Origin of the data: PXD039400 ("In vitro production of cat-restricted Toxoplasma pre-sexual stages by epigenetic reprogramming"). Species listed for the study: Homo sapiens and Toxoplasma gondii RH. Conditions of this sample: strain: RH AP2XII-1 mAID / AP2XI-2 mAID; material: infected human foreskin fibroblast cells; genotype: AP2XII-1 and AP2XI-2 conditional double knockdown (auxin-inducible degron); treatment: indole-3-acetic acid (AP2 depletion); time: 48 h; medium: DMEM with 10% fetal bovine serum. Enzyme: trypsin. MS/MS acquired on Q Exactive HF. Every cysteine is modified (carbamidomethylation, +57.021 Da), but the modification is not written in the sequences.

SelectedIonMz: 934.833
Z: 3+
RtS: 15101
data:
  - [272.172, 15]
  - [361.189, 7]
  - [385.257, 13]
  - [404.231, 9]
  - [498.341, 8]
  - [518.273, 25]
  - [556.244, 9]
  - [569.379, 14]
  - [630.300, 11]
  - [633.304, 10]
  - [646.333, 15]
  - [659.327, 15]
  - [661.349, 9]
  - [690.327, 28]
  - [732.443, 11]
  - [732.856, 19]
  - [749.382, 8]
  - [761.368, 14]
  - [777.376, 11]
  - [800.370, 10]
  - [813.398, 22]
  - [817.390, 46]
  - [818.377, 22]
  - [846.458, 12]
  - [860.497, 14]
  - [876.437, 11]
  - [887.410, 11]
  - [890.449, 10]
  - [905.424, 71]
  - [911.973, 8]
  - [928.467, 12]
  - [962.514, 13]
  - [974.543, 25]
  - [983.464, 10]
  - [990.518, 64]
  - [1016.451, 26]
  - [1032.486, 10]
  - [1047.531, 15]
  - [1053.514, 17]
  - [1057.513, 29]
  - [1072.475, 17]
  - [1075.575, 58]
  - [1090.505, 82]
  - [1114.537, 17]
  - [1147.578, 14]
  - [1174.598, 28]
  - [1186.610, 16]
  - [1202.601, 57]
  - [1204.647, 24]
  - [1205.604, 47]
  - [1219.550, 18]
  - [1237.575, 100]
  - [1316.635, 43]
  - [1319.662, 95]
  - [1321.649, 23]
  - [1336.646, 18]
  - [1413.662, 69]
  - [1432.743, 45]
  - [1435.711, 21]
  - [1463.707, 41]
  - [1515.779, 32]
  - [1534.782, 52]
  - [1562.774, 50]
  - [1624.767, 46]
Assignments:
ion	m/z
y2+ +PR	272.172
y3+ +L	385.257
y4+ +L	498.341
y5+ +A	569.379
y6+ +Y	732.443
y7+ +Q	860.497
y8+ +N	974.543
y10+ +ET	1204.647
y11+ +D	1319.662
y12+ +L	1432.743
y10-H2O+	1186.610
y13-CH4SO+	1515.779
Rank 1: SVVNATPVILTQM[Oxidation]LDETNQYALLPR, probability 90%
Modified residues: oxidation on M13 | Formula: C123H204N32O40S | Intensity explained: 18% | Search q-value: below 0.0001 | Species: Toxoplasma gondii | Neutral mass: 2801.477 Da
Probable co-eluting peptide: SGPFGQIFRPDNFVFGQSGAGNNWAK [z=3] - y3+ 404.231, y4+ 518.273, b9+ 990.518, y10+ 1032.486, b11+ 1202.601, b12+ 1316.635, b13+ 1463.707, b14+ 1562.774